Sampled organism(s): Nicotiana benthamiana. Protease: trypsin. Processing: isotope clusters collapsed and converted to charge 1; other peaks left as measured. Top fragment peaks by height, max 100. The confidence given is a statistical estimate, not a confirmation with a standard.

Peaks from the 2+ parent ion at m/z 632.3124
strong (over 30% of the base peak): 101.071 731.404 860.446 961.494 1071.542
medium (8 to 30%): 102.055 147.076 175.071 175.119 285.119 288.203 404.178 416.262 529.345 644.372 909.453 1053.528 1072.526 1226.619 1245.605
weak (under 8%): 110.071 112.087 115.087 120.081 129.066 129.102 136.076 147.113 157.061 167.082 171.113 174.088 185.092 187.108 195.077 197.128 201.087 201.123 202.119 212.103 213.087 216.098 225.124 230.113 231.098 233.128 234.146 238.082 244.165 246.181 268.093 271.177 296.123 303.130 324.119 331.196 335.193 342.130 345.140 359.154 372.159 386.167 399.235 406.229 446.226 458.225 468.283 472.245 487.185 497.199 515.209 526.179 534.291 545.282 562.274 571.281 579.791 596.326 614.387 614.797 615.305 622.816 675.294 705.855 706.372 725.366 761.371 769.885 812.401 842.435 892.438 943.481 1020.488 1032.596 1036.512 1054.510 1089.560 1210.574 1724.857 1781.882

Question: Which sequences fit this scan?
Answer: SSQTESDIQIR - confident

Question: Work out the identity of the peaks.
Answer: 101.071 = imm(Q), 102.055 = imm(E), 112.087 = imm(R-NH3), 147.076 = a2, 157.061 = b2-H2O, 175.071 = b2, 175.119 = y1, 202.119 = int QT-CO, 212.103 = int QT-H2O, 213.087 = int TE-H2O, 216.098 = int SQ, 230.113 = int QT, 231.098 = int TE, 271.177 = y2-NH3, 285.119 = b3-H2O, 288.203 = y2, 303.130 = b3, 359.154 = int QTE, 386.167 = b4-H2O, 399.235 = y3-NH3, 404.178 = b4, 416.262 = y3, 472.245 = y8-H2O++, 515.209 = b5-H2O, 529.345 = y4, 545.282 = y9++, 579.791 = y10-H2O++, 644.372 = y5, 731.404 = y6, 842.435 = y7-H2O, 860.446 = y7, 943.481 = y8-H2O, 961.494 = y8, 1071.542 = y9-H2O, 1072.526 = y9-NH3, 1089.560 = y9

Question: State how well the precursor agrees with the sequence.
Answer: Against the calculated m/z of 632.3124, the error is 0.0 ppm.

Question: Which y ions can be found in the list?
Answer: y1, y2, y3, y4, y5, y6, y7, y8 and y9.

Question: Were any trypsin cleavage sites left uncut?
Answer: Zero.

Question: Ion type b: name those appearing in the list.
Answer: b2, b3 and b4.